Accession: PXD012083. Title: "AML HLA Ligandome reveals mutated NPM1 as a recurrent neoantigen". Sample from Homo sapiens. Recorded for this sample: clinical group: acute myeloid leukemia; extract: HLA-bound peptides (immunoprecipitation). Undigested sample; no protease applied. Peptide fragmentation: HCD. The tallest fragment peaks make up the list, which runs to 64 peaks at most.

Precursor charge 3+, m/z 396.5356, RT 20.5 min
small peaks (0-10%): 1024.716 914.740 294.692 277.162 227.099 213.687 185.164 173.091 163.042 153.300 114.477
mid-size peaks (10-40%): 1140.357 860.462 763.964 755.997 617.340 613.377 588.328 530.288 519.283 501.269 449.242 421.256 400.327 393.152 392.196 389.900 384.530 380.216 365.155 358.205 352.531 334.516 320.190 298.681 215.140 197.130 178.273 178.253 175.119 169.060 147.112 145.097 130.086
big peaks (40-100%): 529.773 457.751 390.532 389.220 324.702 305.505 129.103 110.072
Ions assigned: 390.532 (precursor-H2O+++) | 324.702 (y(5)++) | 389.220 (y(6)++) | 457.751 (y(7)++) | 529.773 (y(9)++) | 305.505 (y(7)+++) | 110.072 (H immonium) | 175.119 (y(1)+) | 501.269 (y(8)++) | 380.216 (y(6)-H2O++) | 421.256 (y(3)+) | 334.516 (y(8)+++) | 169.060 (b(2)-H2O+) | 449.242 (y(7)-NH3++) | 393.152 (b(4)-H2O+)
Matches: {"EGSHEARVFR": 0.99}
Modified residues: none
Molecular formula: C50H78N18O16
Explained intensity: 52%
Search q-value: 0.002
Protein's organism: Homo sapiens
Order not shown by the fragments: A6-R7, V8-F9